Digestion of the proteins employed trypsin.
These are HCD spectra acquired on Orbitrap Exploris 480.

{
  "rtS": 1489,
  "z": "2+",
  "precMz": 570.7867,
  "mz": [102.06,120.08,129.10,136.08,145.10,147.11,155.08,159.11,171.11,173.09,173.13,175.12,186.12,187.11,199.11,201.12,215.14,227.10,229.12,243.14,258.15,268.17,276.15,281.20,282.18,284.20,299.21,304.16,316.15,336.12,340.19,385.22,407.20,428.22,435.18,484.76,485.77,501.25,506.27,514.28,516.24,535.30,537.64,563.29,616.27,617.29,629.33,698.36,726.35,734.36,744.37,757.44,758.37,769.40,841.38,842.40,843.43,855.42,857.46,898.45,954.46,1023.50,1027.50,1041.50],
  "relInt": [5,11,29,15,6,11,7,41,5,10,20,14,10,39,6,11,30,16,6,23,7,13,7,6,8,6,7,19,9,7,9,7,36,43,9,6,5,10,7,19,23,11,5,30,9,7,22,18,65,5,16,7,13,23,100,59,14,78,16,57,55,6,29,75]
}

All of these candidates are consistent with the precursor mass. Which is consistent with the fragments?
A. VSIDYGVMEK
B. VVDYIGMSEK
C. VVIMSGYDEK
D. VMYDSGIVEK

Choose A, VSIDYGVMEK.

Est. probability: 99%
Peak identities: 102.06 Imm-E, 129.10 y1-H2O, 136.08 Imm-Y, 147.11 y1, 159.11 a2, 187.11 b2, 258.15 y2-H2O, 276.15 y2, 282.18 b3-H2O, 316.15 SID internal, 336.12 DYG internal, 407.20 y3, 506.27 y4, 563.29 y5, 726.35 y6, 841.38 y7, 954.46 y8, 1041.50 y9
Probably mixed in: IEEAYNFVR [z=2] - 175.12 y1, 243.14 b2, 535.30 y4, 698.36 y5, 769.40 y6, 898.45 y7